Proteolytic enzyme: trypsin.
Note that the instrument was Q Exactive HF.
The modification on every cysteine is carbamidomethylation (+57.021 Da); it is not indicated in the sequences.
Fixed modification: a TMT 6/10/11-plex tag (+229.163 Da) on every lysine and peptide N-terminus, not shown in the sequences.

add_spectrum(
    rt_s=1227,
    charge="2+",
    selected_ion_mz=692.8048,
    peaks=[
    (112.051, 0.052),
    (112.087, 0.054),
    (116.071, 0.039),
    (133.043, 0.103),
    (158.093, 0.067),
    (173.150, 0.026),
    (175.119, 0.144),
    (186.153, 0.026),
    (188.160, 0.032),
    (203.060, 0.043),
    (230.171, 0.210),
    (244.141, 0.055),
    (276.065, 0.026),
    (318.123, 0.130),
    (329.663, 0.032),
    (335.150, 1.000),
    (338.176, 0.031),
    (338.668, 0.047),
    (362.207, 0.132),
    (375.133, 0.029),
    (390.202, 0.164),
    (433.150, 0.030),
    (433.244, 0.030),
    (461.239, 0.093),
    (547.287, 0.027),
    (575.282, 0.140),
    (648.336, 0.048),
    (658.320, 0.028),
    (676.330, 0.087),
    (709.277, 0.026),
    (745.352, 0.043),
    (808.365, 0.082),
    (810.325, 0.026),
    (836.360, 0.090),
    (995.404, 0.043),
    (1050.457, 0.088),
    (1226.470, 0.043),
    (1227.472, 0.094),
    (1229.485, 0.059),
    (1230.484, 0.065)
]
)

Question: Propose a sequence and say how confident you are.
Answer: CANTCVDCR (near certain, 99%)

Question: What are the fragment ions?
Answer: y2 (335.150); intact tag (230.171); b1 (390.202); y1 (175.119); b3 (575.282); a1 (362.207); y2-NH3 (318.123); C(cam) immonium (133.043); b2 (461.239); b5 (836.360); b7 (1050.457); b4 (676.330); a5 (808.365); y1-NH3 (158.093); R-NH3 immonium (112.087); a4 (648.336); y8 (995.404); a2 (433.244); y3-NH3 (433.150); int CVD (375.133); b4-H2O (658.320); a3 (547.287); int DC (276.065); y6 (810.325); y5 (709.277)

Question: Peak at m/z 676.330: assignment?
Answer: Peak m/z 676.330 -> b4: the first 4 residues (CANT), charge 1+.

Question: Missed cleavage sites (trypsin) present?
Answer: No missed sites.

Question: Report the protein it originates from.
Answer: Four and a half LIM domains protein 1 (Fhl1, P97447), residues 36 to 44.